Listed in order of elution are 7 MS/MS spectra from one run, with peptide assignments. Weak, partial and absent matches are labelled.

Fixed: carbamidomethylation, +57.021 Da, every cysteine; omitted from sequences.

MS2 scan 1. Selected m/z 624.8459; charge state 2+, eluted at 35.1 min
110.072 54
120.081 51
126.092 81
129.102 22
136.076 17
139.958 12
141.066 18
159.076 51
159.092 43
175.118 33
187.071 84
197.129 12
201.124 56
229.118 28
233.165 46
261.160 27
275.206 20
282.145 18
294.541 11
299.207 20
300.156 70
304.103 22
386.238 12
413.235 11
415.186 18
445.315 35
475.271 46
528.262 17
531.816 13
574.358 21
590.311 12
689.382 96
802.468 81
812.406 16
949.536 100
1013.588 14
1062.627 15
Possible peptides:
1. GEIFLDEK[Acetyl]KK, 0.70
2. GEIFLDEKK[Acetyl]K, 0.25
Peak labels (best match): 120.081 [imm(F)], 126.092 [imm(K(ac)-NH3)], 129.102 [y1-H2O], 159.076 [a2], 187.071 [b2], 201.124 [internal-LD-CO], 229.118 [internal-LD], 233.165 [internal-IF-CO], 261.160 [internal-IF], 275.206 [y2], 282.145 [b3-H2O], 299.207 [internal-K[Acetyl]K], 300.156 [b3], 445.315 [y3], 475.271 [y7^2+], 531.816 [y8^2+], 574.358 [y4], 689.382 [y5], 802.468 [y6], 949.536 [y7], 1062.627 [y8]

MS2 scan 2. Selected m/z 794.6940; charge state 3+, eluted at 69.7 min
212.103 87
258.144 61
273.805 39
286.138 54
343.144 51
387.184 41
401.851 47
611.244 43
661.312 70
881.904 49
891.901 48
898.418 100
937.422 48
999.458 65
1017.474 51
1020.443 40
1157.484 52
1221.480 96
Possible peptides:
1. DGLTDVYNK[Acetyl]IHM[Oxidation]GSCAENTAK, 0.60
Peak labels: 258.144 [a3], 286.138 [b3], 387.184 [b4], 611.244 [y11^2+], 937.422 [y9], 1157.484 [y11-CH4SO], 1221.480 [y11]

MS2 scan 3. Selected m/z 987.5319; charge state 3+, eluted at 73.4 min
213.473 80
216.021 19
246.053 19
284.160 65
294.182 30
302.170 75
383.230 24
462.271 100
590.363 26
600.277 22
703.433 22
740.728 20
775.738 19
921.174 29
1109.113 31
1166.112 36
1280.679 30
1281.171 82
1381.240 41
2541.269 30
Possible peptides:
1. SITVTQDEGIRPSTTMEGLAK[Acetyl]LKPAFK, 0.55
Peak labels: 284.160 [b3-H2O], 294.182 [y2], 302.170 [b3], 383.230 [b4-H2O], 462.271 [y4], 590.363 [y5], 1166.112 [y21^2+], 1280.679 [y23^2+], 1281.171 [y23^2+ isotope]

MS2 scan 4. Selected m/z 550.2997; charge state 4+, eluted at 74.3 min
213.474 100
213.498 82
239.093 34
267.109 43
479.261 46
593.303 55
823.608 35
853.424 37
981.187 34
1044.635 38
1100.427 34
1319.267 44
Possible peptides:
1. HEVININLKNK[Acetyl]PEWFFK, 0.55
2. HEVININLK[Acetyl]NKPEWFFK, 0.35
Peak labels (best match): 267.109 [b2], 479.261 [b4], 593.303 [b5], 853.424 [y6]

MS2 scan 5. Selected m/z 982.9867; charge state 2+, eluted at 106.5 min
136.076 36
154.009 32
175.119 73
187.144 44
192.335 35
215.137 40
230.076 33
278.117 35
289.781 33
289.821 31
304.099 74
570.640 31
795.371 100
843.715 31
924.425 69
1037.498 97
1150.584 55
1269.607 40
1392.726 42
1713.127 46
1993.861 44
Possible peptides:
1. TLNDELEIIEGMK[Acetyl]FDR, 0.90
Peak labels: 175.119 [y1], 187.144 [a2], 215.137 [b2], 230.076 [internal-ND], 795.371 [y6], 924.425 [y7], 1037.498 [y8], 1150.584 [y9], 1392.726 [y11]

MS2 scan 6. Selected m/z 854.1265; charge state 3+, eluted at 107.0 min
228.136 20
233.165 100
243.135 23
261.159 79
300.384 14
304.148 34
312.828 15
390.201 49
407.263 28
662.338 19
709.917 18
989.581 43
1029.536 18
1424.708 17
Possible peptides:
1. FLEIGK[Acetyl]FDLSQNHPLGMAIFLK, 0.60
Peak labels: 233.165 [a2], 243.135 [internal-LE], 261.159 [b2], 390.201 [b3], 407.263 [y3], 989.581 [y9], 1029.536 [y18^2+]

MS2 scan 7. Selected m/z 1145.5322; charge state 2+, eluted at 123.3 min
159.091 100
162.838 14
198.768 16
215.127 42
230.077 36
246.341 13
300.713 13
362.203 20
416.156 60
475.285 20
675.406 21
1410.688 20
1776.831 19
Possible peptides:
1. DNWVSFMDTM[Oxidation]LQMSILGSAK, 0.50
2. DNWVSFMDTMLQM[Oxidation]SILGSAK, 0.35
Peak labels (best match): 159.091 [imm(W)], 230.077 [b2], 362.203 [y4], 416.156 [b3], 475.285 [y5], 675.406 [y7], 1410.688 [y13]

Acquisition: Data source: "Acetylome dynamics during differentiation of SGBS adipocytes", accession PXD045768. Species of origin: Homo sapiens. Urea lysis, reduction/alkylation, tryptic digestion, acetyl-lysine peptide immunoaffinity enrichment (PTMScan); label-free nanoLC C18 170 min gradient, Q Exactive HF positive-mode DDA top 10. The sample: strain: SGBS; material: differentiating adipocytes (cells); treatment: adipogenic differentiation; extract: acetyl-lysine immunoaffinity enriched peptides. The enzyme used for digestion was trypsin. Instrument for these spectra: Q Exactive HF.